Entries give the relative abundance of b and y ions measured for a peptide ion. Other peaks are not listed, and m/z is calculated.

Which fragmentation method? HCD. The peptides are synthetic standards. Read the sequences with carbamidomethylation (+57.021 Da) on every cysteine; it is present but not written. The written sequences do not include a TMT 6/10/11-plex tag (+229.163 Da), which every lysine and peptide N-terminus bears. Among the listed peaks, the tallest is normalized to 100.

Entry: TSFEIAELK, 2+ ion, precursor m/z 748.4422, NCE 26
331.218 -- 60 "b1"
376.276 -- 83 "y1"
418.250 -- 33 "b2"
489.360 -- 83 "y2"
565.318 -- 30 "b3"
618.402 -- 54 "y3"
689.440 -- 87 "y4"
694.361 -- 97 "b4"
802.524 -- 72 "y5"
807.445 -- 81 "b5"
878.482 -- 42 "b6"
931.566 -- 44 "y6"
1007.525 -- 100 "b7"
1078.635 -- 35 "y7"
1120.609 -- 55 "b8"
1165.667 -- 72 "y8"

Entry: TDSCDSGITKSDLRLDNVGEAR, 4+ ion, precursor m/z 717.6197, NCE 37
175.119 -- 13 "y1"
246.156 -- 30 "y2"
331.218 -- 3 "b1"
432.220 -- 4 "y4"
446.245 -- 11 "b2"
515.275 -- 1 "y9 2+"
531.289 -- 2 "y5"
533.277 -- 3 "b3"
571.817 -- 100 "y10 2+"
629.331 -- 1 "y11 2+"
639.364 -- 1 "y15 3+"
645.331 -- 18 "y6"
658.371 -- 1 "y16 3+"
665.679 -- 2 "b14 3+"
672.847 -- 2 "y12 2+"
687.381 -- 12 "y17 3+"
693.307 -- 2 "b4"
703.373 -- 2 "b15 3+"
741.716 -- 10 "b16 3+"
760.358 -- 4 "y7"
762.392 -- 3 "b10 2+"
779.730 -- 3 "b17 3+"
805.908 -- 2 "b11 2+"
808.078 -- 4 "y20 3+"
808.334 -- 14 "b5"
812.753 -- 1 "b18 3+"
831.760 -- 3 "b19 3+"
846.420 -- 2 "y21 3+"
863.422 -- 63 "b12 2+"
873.442 -- 8 "y8"
874.774 -- 13 "b20 3+"
898.453 -- 8 "b21 3+"
902.000 -- 5 "y14 2+"
919.964 -- 2 "b13 2+"
987.052 -- 1 "y16 2+"
998.015 -- 5 "b14 2+"
1030.568 -- 2 "y17 2+"
1065.472 -- 3 "b8"

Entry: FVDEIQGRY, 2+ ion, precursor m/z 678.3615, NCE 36
182.081 -- 6 "y1"
338.182 -- 3 "y2"
377.239 -- 31 "b1"
395.204 -- 7 "y3"
476.307 -- 16 "b2"
523.262 -- 7 "y4"
587.825 -- 19 "b8 2+"
591.334 -- 83 "b3"
636.346 -- 26 "y5"
720.377 -- 100 "b4"
765.389 -- 83 "y6"
833.461 -- 43 "b5"
880.416 -- 22 "y7"
961.519 -- 23 "b6"
979.484 -- 33 "y8"
1018.541 -- 12 "b7"

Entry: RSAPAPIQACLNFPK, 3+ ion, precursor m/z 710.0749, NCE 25
237.168 -- 5 "y2 2+"
310.702 -- 3 "y3 2+"
356.719 -- 2 "b5 2+"
376.276 -- 9 "y1"
405.245 -- 4 "b6 2+"
424.266 -- 1 "y5 2+"
461.787 -- 12 "b7 2+"
473.328 -- 100 "y2"
504.281 -- 2 "y6 2+"
525.817 -- 38 "b8 2+"
539.799 -- 2 "y7 2+"
544.340 -- 3 "b3"
561.335 -- 29 "b9 2+"
603.829 -- 4 "y8 2+"
620.397 -- 27 "y3"
641.350 -- 52 "b10 2+"
697.892 -- 53 "b11 2+"
712.430 -- 8 "b5"
734.440 -- 47 "y4"
754.914 -- 72 "b12 2+"
792.942 -- 3 "y12 2+"
828.448 -- 97 "b13 2+"
847.524 -- 18 "y5"
922.567 -- 10 "b7"
1007.555 -- 15 "y6"
1050.626 -- 7 "b8"
1078.592 -- 15 "y7"
1121.663 -- 8 "b9"
1206.650 -- 5 "y8"
1281.693 -- 2 "b10"
1394.778 -- 2 "b11"

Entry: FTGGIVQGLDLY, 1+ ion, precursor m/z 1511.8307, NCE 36
377.239 -- 26 "b1"
478.286 -- 16 "b2"
535.308 -- 18 "b3"
592.329 -- 100 "b4"
705.413 -- 84 "b5"
804.482 -- 38 "b6"
932.540 -- 24 "b7"
989.562 -- 15 "b8"
1102.646 -- 3 "b9"
1217.673 -- 16 "b10"
1330.757 -- 1 "b11"

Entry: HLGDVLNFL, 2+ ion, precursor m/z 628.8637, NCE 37
132.102 -- 3 "y1"
279.170 -- 22 "y2"
326.684 -- 100 "b4 2+"
367.229 -- 29 "b1"
376.219 -- 65 "b5 2+"
432.761 -- 10 "b6 2+"
480.313 -- 15 "b2"
489.782 -- 11 "b7 2+"
537.335 -- 7 "b3"
563.316 -- 5 "b8 2+"
652.362 -- 100 "b4"
751.430 -- 56 "b5"
864.514 -- 20 "b6"
978.557 -- 19 "b7"

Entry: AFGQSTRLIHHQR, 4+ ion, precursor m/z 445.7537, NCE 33
175.119 -- 42 "y1"
220.622 -- 100 "y3 2+"
289.151 -- 18 "y4 2+"
301.207 -- 26 "b1"
303.178 -- 45 "y2"
383.220 -- 5 "y9 3+"
402.235 -- 5 "y6 2+"
440.236 -- 87 "y3"
447.593 -- 5 "b10 3+"
448.276 -- 21 "b2"
489.272 -- 32 "b7 2+"
505.297 -- 21 "b3"
530.810 -- 11 "y8 2+"
535.965 -- 5 "b12 3+"
545.814 -- 42 "b8 2+"
574.326 -- 39 "y9 2+"
577.295 -- 21 "y4"
602.356 -- 63 "b9 2+"
633.356 -- 8 "b4"
638.355 -- 11 "y10 2+"
666.866 -- 11 "y11 2+"
670.885 -- 53 "b10 2+"
740.400 -- 8 "y12 2+"

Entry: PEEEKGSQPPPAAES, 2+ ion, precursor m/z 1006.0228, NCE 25
456.266 -- 2 "b2"
474.219 -- 2 "y5"
571.272 -- 13 "y6"
585.308 -- 3 "b3"
668.325 -- 100 "y7"
672.364 -- 13 "b8 2+"
714.351 -- 4 "b4"
720.890 -- 14 "b9 2+"
769.417 -- 8 "b10 2+"
796.384 -- 2 "y8"
817.943 -- 2 "b11 2+"
853.462 -- 18 "b12 2+"
888.980 -- 26 "b13 2+"
940.437 -- 2 "y10"
953.502 -- 43 "b14 2+"
1071.609 -- 2 "b5"
1215.662 -- 3 "b7"
1343.721 -- 43 "b8"
1440.773 -- 3 "b9"

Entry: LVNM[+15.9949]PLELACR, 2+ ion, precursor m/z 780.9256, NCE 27
175.119 -- 38 "y1"
335.150 -- 8 "y2"
343.254 -- 100 "b1"
406.187 -- 10 "y3"
429.729 -- 6 "y7 2+"
442.323 -- 67 "b2"
503.246 -- 2 "y8 2+"
519.271 -- 49 "y4"
556.366 -- 28 "b3"
648.313 -- 3 "y5"
703.401 -- 34 "b4"
761.397 -- 2 "y6"
858.450 -- 29 "y7"
913.538 -- 3 "b6"
1005.486 -- 3 "y8"
1042.580 -- 11 "b7"
1119.529 -- 10 "y9"
1218.597 -- 7 "y10"
1226.702 -- 3 "b9"
1386.732 -- 2 "b10"

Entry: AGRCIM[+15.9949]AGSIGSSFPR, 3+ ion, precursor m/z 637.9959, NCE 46
120.081 -- 100 "imm F"
175.119 -- 52 "y1"
210.124 -- 3 "y3 2+"
257.669 -- 55 "b3 2+"
272.172 -- 49 "y2"
297.156 -- 3 "y5 2+"
301.207 -- 17 "b1"
337.684 -- 19 "b4 2+"
358.229 -- 19 "b2"
394.226 -- 8 "b5 2+"
419.240 -- 16 "y3"
467.744 -- 3 "b6 2+"
506.272 -- 17 "y4"
514.330 -- 16 "b3"
531.773 -- 4 "b8 2+"
575.289 -- 11 "b9 2+"
593.304 -- 11 "y5"
650.326 -- 41 "y6"
660.342 -- 4 "b11 2+"
674.361 -- 3 "b4"
703.858 -- 1 "b12 2+"
747.374 -- 1 "b13 2+"
763.410 -- 13 "y7"
787.445 -- 1 "b5"
850.442 -- 8 "y8"
907.463 -- 16 "y9"
978.500 -- 19 "y10"
1062.539 -- 9 "b8"

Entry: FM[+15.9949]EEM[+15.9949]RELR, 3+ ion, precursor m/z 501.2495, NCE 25
175.119 -- 17 "y1"
288.203 -- 90 "y2"
360.695 -- 70 "y5 2+"
377.239 -- 3 "b1"
417.246 -- 4 "y3"
425.216 -- 34 "y6 2+"
524.274 -- 6 "b2"
543.252 -- 5 "b6 2+"
563.255 -- 1 "y8 2+"
607.773 -- 100 "b7 2+"
653.317 -- 21 "b3"
664.315 -- 22 "b8 2+"
782.359 -- 38 "b4"

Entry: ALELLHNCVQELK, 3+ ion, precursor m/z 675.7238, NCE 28
376.276 -- 60 "y1"
453.784 -- 60 "b6 2+"
489.360 -- 40 "y2"
510.806 -- 80 "b7 2+"
590.821 -- 100 "b8 2+"
618.402 -- 40 "y3"
628.835 -- 40 "y8 2+"
640.355 -- 100 "b9 2+"
656.418 -- 20 "b4"
704.384 -- 60 "b10 2+"
746.461 -- 80 "y4"
768.906 -- 40 "b11 2+"
769.502 -- 40 "b5"
845.529 -- 20 "y5"

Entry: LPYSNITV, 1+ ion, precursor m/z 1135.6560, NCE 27
219.134 -- 1 "y2"
343.254 -- 89 "b1"
440.307 -- 7 "b2"
533.293 -- 2 "y5"
603.370 -- 24 "b3"
690.402 -- 22 "b4"
793.409 -- 100 "y7"
804.445 -- 51 "b5"
917.529 -- 83 "b6"
1018.577 -- 38 "b7"